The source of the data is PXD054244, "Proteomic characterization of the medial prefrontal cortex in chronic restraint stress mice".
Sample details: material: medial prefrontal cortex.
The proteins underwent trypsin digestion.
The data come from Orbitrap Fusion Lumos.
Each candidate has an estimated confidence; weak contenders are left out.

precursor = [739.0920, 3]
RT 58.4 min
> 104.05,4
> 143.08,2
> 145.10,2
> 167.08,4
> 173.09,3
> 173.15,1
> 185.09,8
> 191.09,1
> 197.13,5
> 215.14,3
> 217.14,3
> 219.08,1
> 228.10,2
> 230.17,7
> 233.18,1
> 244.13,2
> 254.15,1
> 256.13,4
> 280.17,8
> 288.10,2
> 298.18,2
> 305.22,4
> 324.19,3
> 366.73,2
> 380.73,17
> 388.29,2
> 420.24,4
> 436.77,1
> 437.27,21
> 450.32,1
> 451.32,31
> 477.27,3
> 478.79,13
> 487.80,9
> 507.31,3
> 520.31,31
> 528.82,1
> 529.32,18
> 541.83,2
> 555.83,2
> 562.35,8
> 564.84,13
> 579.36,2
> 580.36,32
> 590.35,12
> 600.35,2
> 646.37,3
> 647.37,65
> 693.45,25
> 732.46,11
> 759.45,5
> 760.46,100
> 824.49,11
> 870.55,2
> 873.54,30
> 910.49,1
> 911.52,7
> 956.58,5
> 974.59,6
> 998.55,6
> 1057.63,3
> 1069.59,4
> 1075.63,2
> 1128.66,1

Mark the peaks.
451.32	y1 +K[TMTpro]
580.36	y2 +E
693.45	y3 +L
824.49	y4 +M
911.52	y5 +S
998.55	y6 +S
1069.59	y7 +A
420.24	b1 +[TMTpro]-D
477.27	b2 +G
590.35	b3 +L
647.37	b4 +G
760.46	b5 +I
873.54	b6 +L
974.59	b7 +T
1075.63	b8 +T
956.58	b7-H2O
1057.63	b8-H2O
1128.66	b9-H2O
562.35	a3
732.46	a5
143.08	internal-AA
145.10	internal-TA-CO
173.09	internal-TA
191.09	internal-SM-CO
197.13	internal-LT-H2O
215.14	internal-LT
219.08	internal-SM
244.13	internal-TAA
104.05	immonium M
305.22	tag ion

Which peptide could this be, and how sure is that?
[TMTpro]-DGLGILTTAASSMLEK[TMTpro], probability 99%

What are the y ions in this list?
y1, y2, y3, y4, y5, y6 and y7.

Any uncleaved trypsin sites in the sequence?
Missed sites: 0.